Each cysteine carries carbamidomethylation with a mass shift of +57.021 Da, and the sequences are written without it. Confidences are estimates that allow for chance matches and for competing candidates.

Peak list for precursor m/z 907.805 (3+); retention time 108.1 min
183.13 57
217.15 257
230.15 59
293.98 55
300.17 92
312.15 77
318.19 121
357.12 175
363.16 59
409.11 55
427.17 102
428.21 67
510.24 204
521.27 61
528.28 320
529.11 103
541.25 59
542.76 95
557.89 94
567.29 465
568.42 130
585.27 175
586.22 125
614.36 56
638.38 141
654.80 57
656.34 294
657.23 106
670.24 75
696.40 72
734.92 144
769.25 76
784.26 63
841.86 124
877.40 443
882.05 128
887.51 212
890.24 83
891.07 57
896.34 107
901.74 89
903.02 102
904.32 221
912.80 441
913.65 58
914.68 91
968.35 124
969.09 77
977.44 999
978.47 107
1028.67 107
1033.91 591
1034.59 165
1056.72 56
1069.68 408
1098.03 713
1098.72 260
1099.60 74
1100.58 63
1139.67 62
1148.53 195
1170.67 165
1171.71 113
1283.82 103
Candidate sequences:
1. [Gln->pyro-Glu]-QVTDTGAIEAAVDAIIAANPDKVEQAK: near certain, 99%
Modifications: cyclisation to pyroglutamate on the N-terminus
Theoretical neutral mass: 2720.3869 Da
Share of listed intensity explained: 60%
Bonds covered: 14 of 26
Order not fixed by the main ion series: Q1-T3, D13-I15, P20-K27
Interpreted peaks: 183.13: a2, 312.15: b3, 427.17: b4, 510.24: b5-H2O, 528.28: b5, 529.11: b5 isotope, 567.29: b6-H2O, 568.42: b6-H2O isotope, 585.27: b6, 638.38: b7-H2O, 656.34: b7, 657.23: b7 isotope, 769.25: b8, 841.86: y16++, 877.40: y17++, 912.80: y18++, 914.68: y8, 977.44: y19++, 1028.67: y9, 1033.91: y20++, 1098.03: y22++, 1139.67: b12, 1148.53: y23++, 1170.67: y11, 1171.71: y11 isotope, 1283.82: y12

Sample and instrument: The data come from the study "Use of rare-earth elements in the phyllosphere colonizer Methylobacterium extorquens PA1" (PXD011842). Species of origin: Methylorubrum extorquens PA1. Experimental condition: strain: PA1; material: bacterial cells. Enzymatic digestion was performed using trypsin. The instrument was Orbitrap Fusion, and the fragmentation method was HCD. Low-resolution MS/MS; allow 0.5 m/z on fragment masses.